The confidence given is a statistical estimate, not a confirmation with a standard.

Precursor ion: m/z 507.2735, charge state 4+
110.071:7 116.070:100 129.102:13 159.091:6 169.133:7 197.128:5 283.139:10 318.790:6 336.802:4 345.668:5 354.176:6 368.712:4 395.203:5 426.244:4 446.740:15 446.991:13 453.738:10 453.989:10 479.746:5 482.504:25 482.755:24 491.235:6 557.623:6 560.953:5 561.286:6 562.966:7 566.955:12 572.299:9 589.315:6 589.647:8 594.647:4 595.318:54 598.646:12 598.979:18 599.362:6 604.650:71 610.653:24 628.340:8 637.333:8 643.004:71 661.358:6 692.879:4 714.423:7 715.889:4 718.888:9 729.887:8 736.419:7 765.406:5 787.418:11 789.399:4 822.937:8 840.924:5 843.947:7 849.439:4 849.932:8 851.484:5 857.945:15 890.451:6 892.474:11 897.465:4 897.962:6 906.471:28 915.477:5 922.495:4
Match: VPGQAHAQVTWHKRGGSLP, probability 99%
Theoretical neutral mass: 2025.0657 Da
Error: -0.4 ppm
Backbone bonds with an ion: 9 of 18
Precursor neutral mass: 2025.065 Da
Identified fragments:
110.071 7 H immonium
116.070 100 y1
129.102 13 none
159.091 6 W immonium
169.133 7 a2
197.128 5 b2
283.139 10 internal PGQ
318.790 6 none
336.802 4 none
345.668 5 none
354.176 6 internal PGQA
368.712 4 none
395.203 5 b8++
426.244 4 y8++
446.740 15 none
446.991 13 none
453.738 10 none
453.989 10 none
479.746 5 none
482.504 25 y18++++
482.755 24 y18++++ M+1
491.235 6 internal PGQAH
557.623 6 none
560.953 5 none
561.286 6 none
562.966 7 none
566.955 12 none
572.299 9 none
589.315 6 none
589.647 8 none
594.647 4 none
595.318 54 none
598.646 12 none
598.979 18 none
599.362 6 none
604.650 71 none
610.653 24 y17+++
628.340 8 none
637.333 8 none
643.004 71 y18+++
661.358 6 none
692.879 4 none
714.423 7 y7
715.889 4 none
718.888 9 y13++
729.887 8 none
736.419 7 none
765.406 5 none
787.418 11 y14++
789.399 4 b8
822.937 8 y15++
840.924 5 none
843.947 7 none
849.439 4 none
849.932 8 none
851.484 5 y8
857.945 15 none
890.451 6 b17-H2O++
892.474 11 none
897.465 4 none
897.962 6 none
906.471 28 y17-H2O++
915.477 5 y17++
922.495 4 none

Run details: This sample is of Homo sapiens origin. HLA class I (W6/32) and class II (Tü39, L243) peptide complexes immunoaffinity purified from tissue; peptides analysed by reversed-phase nanoLC-MS/MS on LTQ Orbitrap, five technical replicates per sample; Proteome Discoverer search, unspecific cleavage, 5% FDR. Sample conditions: material: tumor tissue; clinical group: clear cell renal cell carcinoma; extract: HLA class II peptides (Tü39 and L243 immunoprecipitation). No enzymatic digestion preceded the measurement of these peptides. Run on LTQ Orbitrap, fragmented with HCD.